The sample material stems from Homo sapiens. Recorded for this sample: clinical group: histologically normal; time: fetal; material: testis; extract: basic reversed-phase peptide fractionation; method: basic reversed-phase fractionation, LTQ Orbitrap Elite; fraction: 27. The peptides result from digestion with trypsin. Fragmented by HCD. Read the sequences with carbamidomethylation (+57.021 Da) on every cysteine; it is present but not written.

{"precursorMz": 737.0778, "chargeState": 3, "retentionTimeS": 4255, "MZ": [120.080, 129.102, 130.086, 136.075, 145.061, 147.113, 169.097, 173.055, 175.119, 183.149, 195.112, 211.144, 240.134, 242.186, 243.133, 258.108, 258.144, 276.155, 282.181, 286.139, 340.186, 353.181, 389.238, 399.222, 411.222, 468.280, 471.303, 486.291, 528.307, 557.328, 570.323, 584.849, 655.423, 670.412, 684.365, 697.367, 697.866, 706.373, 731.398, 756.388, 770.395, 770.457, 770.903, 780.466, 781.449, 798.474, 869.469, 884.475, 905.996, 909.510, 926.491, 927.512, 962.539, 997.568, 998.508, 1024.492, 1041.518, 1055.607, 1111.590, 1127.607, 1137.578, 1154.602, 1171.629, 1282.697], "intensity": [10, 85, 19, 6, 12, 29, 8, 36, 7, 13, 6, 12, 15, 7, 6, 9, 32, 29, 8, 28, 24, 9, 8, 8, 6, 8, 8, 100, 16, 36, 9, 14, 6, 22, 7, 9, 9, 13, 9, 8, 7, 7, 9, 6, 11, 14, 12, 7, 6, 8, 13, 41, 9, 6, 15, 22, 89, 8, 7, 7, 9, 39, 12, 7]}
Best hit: (+43.01)-ELIERLEDLKEQLAPLEK
Probability correct: 99%
PTMs: carbamylation on the N-terminus | Theoretical neutral mass: 2208.2002 Da | Error: +5.2 ppm | Matched intensity: 85% | Bond coverage: 15 of 17 | Protein: Calcium uniporter protein, mitochondrial (MCU, Q8NE86) | Location: 202-219 | Measured neutral mass: 2208.212 Da
Explained peaks: 129.102 [y1-H2O]; 130.086 [y1-NH3]; 145.061 [a1]; 147.113 [y1]; 169.097 [int(AP)]; 173.055 [b1]; 183.149 [int(PL-CO)]; 211.144 [int(PL)]; 242.186 [int(LK)]; 243.133 [int(IE)]; 258.108 [int(EQ)]; 258.144 [a2]; 276.155 [y2]; 282.181 [int(LAP)]; 286.139 [b2]; 340.186 [int(PLE)]; 389.238 [y3]; 399.222 [b3]; 411.222 [int(APLE)]; 468.280 [y4-H2O]; 486.291 [y4]; 528.307 [y9^2+]; 557.328 [y5]; 584.849 [y10^2+]; 670.412 [y6]; 684.365 [b5]; 697.367 [b11-H2O^2+]; 697.866 [b11-NH3^2+]; 706.373 [b11^2+]; 731.398 [precursor-NH3^3+]; 770.395 [b12^2+]; 770.903 [b12^2+ isotope]; 780.466 [y7-H2O]; 781.449 [y7-NH3]; 798.474 [y7]; 905.996 [y15^2+]; 909.510 [y8-H2O]; 926.491 [b7]; 927.512 [y8]; 962.539 [y16^2+]; 1024.492 [b8-NH3]; 1041.518 [b8]; 1055.607 [y9]; 1137.578 [b9-NH3]; 1154.602 [b9]; 1282.697 [b10]